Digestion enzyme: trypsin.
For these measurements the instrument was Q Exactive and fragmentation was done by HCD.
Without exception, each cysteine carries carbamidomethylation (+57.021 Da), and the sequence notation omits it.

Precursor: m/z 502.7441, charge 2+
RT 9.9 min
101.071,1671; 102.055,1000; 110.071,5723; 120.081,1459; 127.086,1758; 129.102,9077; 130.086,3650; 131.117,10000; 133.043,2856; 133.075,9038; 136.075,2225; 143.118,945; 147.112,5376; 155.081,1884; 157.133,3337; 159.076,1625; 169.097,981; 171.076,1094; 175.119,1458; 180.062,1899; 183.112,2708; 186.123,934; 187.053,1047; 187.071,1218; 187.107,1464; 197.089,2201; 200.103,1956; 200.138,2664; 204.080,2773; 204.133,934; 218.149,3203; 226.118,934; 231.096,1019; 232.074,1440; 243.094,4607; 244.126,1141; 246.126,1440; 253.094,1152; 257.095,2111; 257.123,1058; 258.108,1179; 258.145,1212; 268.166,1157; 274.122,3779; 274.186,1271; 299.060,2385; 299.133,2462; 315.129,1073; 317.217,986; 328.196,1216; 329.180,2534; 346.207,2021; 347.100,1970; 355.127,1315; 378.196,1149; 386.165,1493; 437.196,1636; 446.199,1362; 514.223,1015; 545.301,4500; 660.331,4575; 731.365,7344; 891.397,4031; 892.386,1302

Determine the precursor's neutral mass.
The m/z less the proton mass (1.00728), all multiplied by 2, is 1003.474 Da.

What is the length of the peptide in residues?
Its length is 9 residues.

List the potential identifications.
ICADAQQAK
Estimated confidence: near certain, 99%
Not ruled out: none in contention

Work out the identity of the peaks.
129.102	y1-H2O
731.365	y7
147.112	y1
660.331	y6
545.301	y5
891.397	y8
274.122	b2
130.086	y1-NH3
218.149	y2
133.043	imm. C(cam)
200.138	y2-H2O
329.180	y3-NH3
346.207	y3
347.100	internal CAD
101.071	imm. Q
437.196	y8-H2O(2+)
386.165	internal ADAQ
246.126	a2
446.199	y8(2+)
328.196	y3-H2O
258.108	internal ADA
315.129	internal DAQ